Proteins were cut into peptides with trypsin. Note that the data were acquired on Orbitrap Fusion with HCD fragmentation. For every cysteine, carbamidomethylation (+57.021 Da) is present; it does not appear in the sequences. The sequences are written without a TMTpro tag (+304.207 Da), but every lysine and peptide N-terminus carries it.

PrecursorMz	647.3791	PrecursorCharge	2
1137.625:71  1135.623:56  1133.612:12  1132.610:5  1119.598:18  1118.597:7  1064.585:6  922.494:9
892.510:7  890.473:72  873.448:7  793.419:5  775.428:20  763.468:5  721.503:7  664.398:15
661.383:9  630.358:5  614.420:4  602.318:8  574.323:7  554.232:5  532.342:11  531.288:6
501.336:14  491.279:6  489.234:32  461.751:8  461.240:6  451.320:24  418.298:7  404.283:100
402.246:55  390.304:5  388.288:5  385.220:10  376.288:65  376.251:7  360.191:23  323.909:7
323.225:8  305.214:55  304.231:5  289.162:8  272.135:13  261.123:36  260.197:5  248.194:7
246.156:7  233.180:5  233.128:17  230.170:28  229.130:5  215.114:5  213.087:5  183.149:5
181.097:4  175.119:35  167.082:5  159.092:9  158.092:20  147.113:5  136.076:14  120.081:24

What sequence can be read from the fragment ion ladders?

The uncharged mass of the precursor at m/z 647.3791 (2+) is 1292.744 Da.

y ions: C-terminus first, starting mass water plus a proton (19.018):
y1 175.119: +156.101 = R
y? 289.162: +114.043 = perhaps N, or G + G
y? 402.246: +113.084 = L/I
y? 531.288: +129.042 = E
y? 630.358: +99.070 = V
y? 793.419: +163.061 = Y
y? 890.473: +97.054 = P
The gap from the last y ion to the whole peptide (MH+) is 403.28, which corresponds to V with the terminal +304.21

The b ladder begins at 1.007 (a proton) and is read from the N-terminus:
b1 404.283: +403.276 = V with the terminal +304.21
b2 501.336: +97.053 = P
b3 664.398: +163.062 = Y
b4 763.468: +99.070 = V
b5 892.510: +129.042 = E

What the steps support is VPYVEL<114.043>R; they leave the rest open. L stands for leucine or isoleucine, which have the same mass.

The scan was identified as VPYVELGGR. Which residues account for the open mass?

Gap 114.043 -> GG (114.043)
The whole peptide comes to 1292.741 Da, against 1292.744 measured.

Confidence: very strong, 99%
What each peak is:
ion	m/z
b1	404.283
y8	890.473
a1	376.288
intact tag	305.214
y4	402.246
internal PY	261.123
y1	175.119
internal PYVE	489.234
internal PYV	360.191
y1-NH3	158.092
internal PY-CO	233.128
b3	664.398
b2	501.336
immonium Y	136.076
y3-NH3	272.135
y4-NH3	385.220
internal PYVEL	602.318
y3	289.162
y8-NH3	873.448
b5	892.510
y5	531.288
y7	793.419
y2-NH3	215.114
b4	763.468
y6	630.358